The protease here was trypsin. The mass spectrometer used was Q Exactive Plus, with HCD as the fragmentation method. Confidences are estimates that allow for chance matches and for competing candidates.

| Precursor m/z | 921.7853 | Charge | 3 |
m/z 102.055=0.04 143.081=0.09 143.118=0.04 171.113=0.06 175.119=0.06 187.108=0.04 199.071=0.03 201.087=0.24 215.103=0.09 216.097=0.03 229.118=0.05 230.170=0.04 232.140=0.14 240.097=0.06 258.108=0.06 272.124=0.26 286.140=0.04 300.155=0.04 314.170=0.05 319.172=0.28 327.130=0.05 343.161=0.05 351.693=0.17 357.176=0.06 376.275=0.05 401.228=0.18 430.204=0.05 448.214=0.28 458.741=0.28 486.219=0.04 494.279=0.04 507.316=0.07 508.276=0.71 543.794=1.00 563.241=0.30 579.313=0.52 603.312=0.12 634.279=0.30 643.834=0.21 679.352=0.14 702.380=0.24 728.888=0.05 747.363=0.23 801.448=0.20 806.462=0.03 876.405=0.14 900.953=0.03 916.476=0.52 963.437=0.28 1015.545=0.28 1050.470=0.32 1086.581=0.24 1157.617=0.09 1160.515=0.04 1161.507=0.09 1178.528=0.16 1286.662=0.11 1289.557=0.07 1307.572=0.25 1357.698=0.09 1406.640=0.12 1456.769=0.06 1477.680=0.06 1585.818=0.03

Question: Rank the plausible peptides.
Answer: [+229.1629]-NMQVVDVAAEAVEQSSELADESGR, probability 0.99

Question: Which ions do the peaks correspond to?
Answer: immonium E (102.055); AA internal (143.081); VA-CO internal (143.118); VA internal (171.113); y1+ (175.119); VD-CO internal (187.108); AE internal (201.087); VD internal (215.103); y4-NH3++ (216.097); VE internal (229.118); cleaved tag (230.170); y2+ (232.140); EQ-H2O internal (240.097); EQ internal (258.108); AAE internal (272.124); DVA internal (286.140); EAV internal (300.155); VVD internal (314.170); y3+ (319.172); AAEA internal (343.161); VEQ internal (357.176); y4-H2O+ (430.204); y4+ (448.214); y5+ (563.241); b3+ (603.312); y6+ (634.279); b4+ (702.380); y7+ (747.363); b5+ (801.448); y8+ (876.405); b6+ (916.476); y9+ (963.437); b7+ (1015.545); y10+ (1050.470); b8+ (1086.581); b9+ (1157.617); y11-H2O+ (1160.515); y11-NH3+ (1161.507); y11+ (1178.528); b10+ (1286.662); y12-H2O+ (1289.557); y12+ (1307.572); b11+ (1357.698); y13+ (1406.640); b12+ (1456.769); y14+ (1477.680); b13+ (1585.818)